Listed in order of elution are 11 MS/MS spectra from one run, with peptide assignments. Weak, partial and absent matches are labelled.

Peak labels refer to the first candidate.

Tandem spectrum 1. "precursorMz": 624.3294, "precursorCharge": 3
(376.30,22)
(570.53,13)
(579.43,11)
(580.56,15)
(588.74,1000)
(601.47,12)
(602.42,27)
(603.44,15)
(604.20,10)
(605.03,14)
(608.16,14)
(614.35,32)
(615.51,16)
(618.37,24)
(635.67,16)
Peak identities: none made
Match: no reliable match
Measured neutral mass: 1869.966 Da

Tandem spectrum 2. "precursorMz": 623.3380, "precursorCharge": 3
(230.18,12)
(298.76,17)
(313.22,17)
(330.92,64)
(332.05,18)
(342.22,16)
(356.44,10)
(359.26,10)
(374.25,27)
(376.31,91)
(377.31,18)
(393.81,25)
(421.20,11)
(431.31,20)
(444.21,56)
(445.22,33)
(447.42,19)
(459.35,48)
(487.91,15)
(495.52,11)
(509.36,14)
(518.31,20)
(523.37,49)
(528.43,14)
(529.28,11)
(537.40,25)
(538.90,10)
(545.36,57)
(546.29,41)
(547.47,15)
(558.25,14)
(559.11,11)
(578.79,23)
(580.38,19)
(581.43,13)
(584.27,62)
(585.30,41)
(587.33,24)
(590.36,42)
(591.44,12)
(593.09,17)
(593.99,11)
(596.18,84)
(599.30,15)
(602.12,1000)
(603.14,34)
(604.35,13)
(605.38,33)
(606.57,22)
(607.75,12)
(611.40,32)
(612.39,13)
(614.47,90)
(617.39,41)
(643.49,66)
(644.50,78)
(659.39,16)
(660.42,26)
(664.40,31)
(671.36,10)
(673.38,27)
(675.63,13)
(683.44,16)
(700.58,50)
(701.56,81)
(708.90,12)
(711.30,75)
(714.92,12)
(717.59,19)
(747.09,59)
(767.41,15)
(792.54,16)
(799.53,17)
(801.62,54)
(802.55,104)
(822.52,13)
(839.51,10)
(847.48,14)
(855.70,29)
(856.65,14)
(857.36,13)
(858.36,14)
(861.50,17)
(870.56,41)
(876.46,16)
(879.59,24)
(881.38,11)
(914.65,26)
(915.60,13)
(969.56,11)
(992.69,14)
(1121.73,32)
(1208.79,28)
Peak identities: none made
Match: not identified
Measured neutral mass: 1866.992 Da

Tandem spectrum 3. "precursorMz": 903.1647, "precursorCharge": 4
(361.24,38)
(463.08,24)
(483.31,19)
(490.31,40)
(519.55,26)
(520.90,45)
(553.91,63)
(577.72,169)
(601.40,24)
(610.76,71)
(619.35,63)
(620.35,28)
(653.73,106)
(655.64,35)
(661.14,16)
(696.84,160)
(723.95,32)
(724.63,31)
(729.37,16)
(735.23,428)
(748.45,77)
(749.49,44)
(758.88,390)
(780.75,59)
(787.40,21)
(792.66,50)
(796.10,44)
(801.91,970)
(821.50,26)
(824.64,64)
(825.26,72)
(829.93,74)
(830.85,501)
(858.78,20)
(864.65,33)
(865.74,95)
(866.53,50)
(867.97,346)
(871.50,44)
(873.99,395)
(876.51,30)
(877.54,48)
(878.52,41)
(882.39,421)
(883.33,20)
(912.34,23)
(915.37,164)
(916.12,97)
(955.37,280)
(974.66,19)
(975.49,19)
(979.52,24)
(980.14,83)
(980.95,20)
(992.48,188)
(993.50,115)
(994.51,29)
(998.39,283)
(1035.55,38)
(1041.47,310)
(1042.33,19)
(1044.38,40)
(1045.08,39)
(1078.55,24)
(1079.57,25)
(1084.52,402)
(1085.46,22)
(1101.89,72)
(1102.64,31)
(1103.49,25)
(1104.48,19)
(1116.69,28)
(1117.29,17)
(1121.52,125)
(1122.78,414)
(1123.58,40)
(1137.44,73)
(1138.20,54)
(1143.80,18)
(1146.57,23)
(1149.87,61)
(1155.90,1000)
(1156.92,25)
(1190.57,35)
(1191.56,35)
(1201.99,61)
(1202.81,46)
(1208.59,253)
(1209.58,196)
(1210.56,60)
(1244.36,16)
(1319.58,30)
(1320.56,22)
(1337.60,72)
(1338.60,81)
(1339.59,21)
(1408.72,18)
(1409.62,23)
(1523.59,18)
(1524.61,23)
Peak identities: none made
Match: unassigned
Measured neutral mass: 3608.630 Da

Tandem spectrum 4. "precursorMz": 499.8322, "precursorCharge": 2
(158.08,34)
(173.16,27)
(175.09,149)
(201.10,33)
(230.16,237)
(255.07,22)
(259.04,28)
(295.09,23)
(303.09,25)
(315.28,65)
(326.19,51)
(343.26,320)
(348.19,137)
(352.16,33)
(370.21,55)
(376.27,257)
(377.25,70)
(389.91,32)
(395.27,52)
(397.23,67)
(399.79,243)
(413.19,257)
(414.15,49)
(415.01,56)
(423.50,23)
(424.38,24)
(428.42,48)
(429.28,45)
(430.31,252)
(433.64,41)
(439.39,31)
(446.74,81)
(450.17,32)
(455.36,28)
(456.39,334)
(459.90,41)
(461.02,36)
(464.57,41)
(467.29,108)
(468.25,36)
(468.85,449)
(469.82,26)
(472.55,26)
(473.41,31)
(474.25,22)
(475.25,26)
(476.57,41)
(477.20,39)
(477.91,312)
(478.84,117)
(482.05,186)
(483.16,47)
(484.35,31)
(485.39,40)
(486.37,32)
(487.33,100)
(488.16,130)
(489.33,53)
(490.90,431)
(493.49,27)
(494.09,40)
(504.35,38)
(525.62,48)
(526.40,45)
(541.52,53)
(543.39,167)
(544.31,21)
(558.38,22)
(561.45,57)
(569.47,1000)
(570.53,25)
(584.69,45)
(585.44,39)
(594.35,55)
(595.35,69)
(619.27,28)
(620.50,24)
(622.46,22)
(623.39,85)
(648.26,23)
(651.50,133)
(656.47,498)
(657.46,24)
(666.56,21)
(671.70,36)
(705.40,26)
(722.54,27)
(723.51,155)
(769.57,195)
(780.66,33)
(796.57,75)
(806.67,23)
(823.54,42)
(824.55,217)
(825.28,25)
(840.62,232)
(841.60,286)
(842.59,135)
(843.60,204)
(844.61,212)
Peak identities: 175.09 is y1 +R; 430.31 is y4 +PGT; 543.39 is y5 +L; 656.47 is y6 +L; 343.26 is b1 +[+229.1629]-L; 456.39 is b2 +L; 569.47 is b3 +L; 666.56 is b4 +P; 723.51 is b5 +G; 824.55 is b6 +T; 806.67 is b6-H2O; 428.42 is a2; 541.52 is a3; 490.90 is parent-H2O 2+; 544.31 is y5 iso1; 570.53 is b3 iso1; 657.46 is y6 iso1
Match: [+229.1629]-LLLPGTR
Match confidence: 85%
Matched intensity: 37% | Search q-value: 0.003 | Source protein: Mitochondrial mRNA pseudouridine synthase RPUSD3 (RPUSD3, Q6P087) | Protein positions: 317-323 | Protein's organism: Homo sapiens | Measured neutral mass: 997.650 Da

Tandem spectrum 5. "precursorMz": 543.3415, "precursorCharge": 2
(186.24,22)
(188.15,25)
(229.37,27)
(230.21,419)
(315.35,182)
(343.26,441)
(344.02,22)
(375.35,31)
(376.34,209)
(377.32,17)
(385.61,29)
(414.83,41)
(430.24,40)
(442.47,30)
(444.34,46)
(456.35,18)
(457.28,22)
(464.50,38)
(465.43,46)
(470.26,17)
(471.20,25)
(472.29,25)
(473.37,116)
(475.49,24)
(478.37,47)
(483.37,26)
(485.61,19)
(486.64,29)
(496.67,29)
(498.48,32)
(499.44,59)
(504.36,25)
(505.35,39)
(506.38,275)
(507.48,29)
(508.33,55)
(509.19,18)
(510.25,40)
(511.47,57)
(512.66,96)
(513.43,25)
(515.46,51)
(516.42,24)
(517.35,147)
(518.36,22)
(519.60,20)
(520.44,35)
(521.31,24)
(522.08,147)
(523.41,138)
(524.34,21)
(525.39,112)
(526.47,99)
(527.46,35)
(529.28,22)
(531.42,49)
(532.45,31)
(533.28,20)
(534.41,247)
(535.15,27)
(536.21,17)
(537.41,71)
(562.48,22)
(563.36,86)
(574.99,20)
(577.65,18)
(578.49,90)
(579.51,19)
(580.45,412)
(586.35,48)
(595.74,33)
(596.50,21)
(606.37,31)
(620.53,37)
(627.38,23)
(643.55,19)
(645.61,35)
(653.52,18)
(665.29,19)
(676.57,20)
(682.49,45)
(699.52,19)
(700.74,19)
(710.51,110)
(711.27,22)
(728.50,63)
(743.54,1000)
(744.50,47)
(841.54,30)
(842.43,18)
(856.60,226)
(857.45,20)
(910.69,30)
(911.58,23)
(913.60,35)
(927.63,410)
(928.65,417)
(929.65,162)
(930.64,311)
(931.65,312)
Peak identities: none made
Match: unassigned
Measured neutral mass: 1084.668 Da

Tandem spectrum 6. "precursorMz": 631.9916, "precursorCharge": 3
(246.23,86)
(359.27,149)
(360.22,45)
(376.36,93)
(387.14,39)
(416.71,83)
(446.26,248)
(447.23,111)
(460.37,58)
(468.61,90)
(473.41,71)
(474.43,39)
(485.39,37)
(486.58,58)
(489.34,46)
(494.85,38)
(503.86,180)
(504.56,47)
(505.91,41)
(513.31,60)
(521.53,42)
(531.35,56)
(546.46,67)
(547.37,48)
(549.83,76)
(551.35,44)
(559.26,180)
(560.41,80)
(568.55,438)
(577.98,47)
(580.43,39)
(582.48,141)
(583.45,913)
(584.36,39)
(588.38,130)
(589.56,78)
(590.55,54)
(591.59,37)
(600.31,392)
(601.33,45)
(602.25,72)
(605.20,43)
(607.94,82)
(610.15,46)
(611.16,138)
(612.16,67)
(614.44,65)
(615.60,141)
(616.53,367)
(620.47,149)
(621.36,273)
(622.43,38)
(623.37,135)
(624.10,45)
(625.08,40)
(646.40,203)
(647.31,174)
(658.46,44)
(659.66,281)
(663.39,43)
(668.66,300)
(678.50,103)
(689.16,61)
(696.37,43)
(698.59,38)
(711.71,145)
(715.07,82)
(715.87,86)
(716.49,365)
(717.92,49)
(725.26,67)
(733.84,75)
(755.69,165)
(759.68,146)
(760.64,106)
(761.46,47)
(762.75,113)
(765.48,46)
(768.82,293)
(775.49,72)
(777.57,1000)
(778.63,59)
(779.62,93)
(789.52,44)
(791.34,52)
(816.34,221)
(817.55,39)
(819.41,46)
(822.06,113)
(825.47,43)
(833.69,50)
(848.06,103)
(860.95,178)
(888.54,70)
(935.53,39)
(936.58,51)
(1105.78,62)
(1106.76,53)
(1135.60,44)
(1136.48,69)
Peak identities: 246.23 is y2 +AR; 359.27 is y3 +L; 446.26 is y4 +S; 646.40 is y6 +SL; 888.54 is y8 +EL; 789.52 is y15 2+; 935.53 is b7; 503.86 is b8 2+ +A; 1135.60 is b9 +E; 568.55 is b9 2+; 668.66 is b11 2+ +LS; 600.31 is y11-H2O 2+; 715.87 is b12-H2O 2+; 559.26 is y5 or b9-H2O 2+; 360.22 is y3 iso1
Match: [+229.1629]-SGSESEEAELSLSLAR
Match confidence: 90%
Matched intensity: 21% | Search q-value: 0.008 | Source protein: LysM and putative peptidoglycan-binding domain-containing protein 2 (LYSMD2, Q8IV50) | Protein positions: 31-46 | Protein's organism: Homo sapiens | Measured neutral mass: 1892.953 Da

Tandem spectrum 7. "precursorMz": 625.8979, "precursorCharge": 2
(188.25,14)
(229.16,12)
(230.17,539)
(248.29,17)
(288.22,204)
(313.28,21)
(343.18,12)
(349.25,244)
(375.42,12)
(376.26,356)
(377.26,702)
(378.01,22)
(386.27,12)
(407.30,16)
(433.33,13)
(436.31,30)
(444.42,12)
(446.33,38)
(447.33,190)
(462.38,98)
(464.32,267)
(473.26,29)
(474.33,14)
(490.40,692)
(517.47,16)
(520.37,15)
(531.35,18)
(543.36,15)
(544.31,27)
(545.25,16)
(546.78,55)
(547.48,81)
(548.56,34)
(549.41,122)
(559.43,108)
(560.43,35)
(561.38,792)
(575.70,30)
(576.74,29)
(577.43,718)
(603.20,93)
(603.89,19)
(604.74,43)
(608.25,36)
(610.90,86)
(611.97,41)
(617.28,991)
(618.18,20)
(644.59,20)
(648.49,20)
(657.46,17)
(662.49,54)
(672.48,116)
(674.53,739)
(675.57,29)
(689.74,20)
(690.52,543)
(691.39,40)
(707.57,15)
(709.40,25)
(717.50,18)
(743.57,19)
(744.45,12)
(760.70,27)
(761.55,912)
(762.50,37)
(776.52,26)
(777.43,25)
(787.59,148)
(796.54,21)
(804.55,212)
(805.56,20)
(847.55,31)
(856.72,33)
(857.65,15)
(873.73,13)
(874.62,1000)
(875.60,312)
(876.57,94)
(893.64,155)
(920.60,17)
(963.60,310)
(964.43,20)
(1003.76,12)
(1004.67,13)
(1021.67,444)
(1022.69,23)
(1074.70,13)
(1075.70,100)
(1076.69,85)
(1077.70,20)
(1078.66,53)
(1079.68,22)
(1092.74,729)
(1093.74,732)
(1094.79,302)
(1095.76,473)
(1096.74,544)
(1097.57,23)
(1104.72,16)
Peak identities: 376.26 is y1 +K[+229.1629]; 447.33 is y2 +A; 561.38 is y3 +N; 674.53 is y4 +L; 787.59 is y5 +L; 874.62 is y6 +S; 377.26 is b1 +[+229.1629]-F; 464.32 is b2 +S; 577.43 is b3 +L; 690.52 is b4 +L; 804.55 is b5 +N; 544.31 is y3-NH3; 856.72 is y6-H2O; 446.33 is b2-H2O; 559.43 is b3-H2O; 672.48 is b4-H2O; 349.25 is a1; 436.31 is a2; 549.41 is a3; 662.49 is a4; 776.52 is a5; 847.55 is a6; 617.28 is parent-H2O 2+; 675.57 is y4 iso1; 691.39 is b4 iso1; 805.56 is b5 iso1
Match: [+229.1629]-FSLLNAK[+229.1629]
Match confidence: 85%
Matched intensity: 48% | Measured neutral mass: 1249.781 Da

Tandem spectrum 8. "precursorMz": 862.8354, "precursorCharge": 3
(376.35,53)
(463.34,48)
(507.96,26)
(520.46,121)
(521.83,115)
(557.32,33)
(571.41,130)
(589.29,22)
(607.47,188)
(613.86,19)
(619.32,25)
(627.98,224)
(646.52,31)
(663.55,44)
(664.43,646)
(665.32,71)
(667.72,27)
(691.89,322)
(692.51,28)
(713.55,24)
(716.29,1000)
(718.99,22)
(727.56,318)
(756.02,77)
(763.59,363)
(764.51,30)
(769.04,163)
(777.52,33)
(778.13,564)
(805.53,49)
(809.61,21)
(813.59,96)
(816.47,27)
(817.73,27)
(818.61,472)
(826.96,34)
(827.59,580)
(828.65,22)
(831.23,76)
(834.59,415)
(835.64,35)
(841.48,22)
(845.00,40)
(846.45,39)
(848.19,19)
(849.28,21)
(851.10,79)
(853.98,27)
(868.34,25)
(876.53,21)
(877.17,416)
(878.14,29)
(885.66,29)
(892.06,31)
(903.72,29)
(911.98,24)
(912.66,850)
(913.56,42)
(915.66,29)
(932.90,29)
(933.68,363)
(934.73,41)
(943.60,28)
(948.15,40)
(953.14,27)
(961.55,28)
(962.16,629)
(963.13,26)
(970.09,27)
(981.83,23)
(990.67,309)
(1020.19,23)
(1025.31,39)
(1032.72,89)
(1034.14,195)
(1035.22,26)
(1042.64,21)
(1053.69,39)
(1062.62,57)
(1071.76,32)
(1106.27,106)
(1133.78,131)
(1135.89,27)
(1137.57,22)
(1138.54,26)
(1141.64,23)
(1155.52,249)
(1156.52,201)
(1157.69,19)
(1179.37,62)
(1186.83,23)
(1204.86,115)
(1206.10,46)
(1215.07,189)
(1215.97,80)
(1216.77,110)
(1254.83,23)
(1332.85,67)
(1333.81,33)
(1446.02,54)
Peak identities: none made
Match: no peptide assigned
Measured neutral mass: 2585.484 Da

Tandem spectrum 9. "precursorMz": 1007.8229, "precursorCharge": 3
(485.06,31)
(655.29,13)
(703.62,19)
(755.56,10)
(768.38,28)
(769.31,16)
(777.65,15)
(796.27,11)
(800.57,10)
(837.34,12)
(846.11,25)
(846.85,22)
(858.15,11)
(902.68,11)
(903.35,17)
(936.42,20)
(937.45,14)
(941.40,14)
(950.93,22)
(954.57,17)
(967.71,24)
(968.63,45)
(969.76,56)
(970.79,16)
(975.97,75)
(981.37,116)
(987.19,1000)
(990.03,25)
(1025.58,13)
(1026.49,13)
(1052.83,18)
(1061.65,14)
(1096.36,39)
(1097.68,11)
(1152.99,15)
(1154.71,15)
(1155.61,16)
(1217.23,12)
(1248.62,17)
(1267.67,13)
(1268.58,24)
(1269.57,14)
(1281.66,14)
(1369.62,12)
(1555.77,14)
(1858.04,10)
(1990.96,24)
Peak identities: none made
Match: no reliable match
Measured neutral mass: 3020.447 Da

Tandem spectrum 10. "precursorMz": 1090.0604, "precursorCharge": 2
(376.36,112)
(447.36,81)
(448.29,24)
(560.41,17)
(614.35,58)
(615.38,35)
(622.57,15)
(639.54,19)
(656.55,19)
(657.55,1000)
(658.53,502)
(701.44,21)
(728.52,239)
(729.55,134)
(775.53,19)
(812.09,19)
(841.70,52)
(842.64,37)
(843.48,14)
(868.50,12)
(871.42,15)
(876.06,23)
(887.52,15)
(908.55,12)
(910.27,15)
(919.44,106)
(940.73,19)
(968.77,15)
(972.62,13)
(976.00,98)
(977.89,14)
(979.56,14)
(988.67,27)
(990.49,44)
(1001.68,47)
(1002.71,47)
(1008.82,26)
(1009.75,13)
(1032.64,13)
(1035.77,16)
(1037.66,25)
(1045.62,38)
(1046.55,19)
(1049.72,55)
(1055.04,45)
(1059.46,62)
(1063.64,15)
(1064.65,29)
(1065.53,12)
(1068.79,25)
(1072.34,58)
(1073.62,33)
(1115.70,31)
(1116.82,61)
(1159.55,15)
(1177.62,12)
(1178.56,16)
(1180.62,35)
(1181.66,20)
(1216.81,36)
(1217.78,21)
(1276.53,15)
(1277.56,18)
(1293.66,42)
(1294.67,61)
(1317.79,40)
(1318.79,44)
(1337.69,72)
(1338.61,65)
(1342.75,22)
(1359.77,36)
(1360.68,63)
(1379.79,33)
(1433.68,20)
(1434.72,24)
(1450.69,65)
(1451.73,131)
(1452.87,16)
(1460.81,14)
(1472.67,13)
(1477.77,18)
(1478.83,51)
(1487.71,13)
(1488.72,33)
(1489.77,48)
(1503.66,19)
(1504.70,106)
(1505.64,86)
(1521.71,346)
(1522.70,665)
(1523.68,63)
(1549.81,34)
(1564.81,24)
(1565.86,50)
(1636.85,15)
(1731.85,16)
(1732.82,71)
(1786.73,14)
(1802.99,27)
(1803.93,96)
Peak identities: 376.36 is y1 +K[+229.1629]; 447.36 is y2 +A; 560.41 is y3 +I; 657.55 is y4 +P; 990.49 is y6 +WM[+15.9949]; 1522.70 is b10; 1732.82 is b12 +PI; 1803.93 is b13 +A; 1504.70 is b10-H2O; 448.29 is y2 iso1; 658.53 is y4 iso1; 1505.64 is b10-H2O iso1; 1523.68 is b10 iso1
Match: [+42.0106]-MK[+229.1629]PANM[+15.9949]NDWM[+15.9949]PIAK[+229.1629]
Match confidence: 35%
Competing matches: [+42.0106]-M[+15.9949]K[+229.1629]PANMNDWM[+15.9949]PIAK[+229.1629] (confidence 10%)
Measured neutral mass: 2178.106 Da

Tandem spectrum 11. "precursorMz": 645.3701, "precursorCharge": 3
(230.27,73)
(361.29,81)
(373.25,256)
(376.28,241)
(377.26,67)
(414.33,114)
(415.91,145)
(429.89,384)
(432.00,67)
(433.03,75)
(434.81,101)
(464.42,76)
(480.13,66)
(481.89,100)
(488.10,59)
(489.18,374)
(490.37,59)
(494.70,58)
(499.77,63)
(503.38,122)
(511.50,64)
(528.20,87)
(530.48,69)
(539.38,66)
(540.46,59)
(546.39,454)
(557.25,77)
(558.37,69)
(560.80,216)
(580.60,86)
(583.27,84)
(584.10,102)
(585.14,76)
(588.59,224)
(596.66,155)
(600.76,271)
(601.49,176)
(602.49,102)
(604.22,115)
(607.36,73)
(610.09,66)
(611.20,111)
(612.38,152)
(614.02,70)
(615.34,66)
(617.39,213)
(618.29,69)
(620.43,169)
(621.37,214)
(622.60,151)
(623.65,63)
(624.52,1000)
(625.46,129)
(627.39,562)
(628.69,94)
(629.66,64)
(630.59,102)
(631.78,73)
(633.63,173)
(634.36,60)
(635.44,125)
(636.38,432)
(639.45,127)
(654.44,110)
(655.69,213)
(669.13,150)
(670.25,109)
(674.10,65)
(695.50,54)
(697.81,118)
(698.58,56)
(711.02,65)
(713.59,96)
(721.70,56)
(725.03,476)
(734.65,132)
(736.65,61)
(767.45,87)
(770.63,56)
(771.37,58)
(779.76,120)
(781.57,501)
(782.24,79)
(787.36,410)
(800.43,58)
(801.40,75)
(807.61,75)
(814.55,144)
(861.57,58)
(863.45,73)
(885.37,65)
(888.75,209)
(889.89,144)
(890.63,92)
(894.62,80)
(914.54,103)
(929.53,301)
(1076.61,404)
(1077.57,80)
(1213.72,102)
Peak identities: none made
Match: not identified
Measured neutral mass: 1933.088 Da

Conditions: The sample analysed here came from Homo sapiens. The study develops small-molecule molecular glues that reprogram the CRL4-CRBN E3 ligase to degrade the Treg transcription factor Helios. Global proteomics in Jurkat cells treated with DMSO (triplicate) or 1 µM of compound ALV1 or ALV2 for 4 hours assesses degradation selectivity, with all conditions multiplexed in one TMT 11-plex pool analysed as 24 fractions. Sample conditions: run type: fraction series; strain: Jurkat; material: cells; health: T-cell acute lymphoblastic leukemia cell line; time: 4 hours; tmt channels: vehicle (DMSO) x3, ALV1 1 µM, ALV2 1 µM; fraction: 16. Digestion protease: trypsin. How were the spectra acquired? On Orbitrap Fusion Lumos, using CID. Fragment tolerance: 0.5 m/z.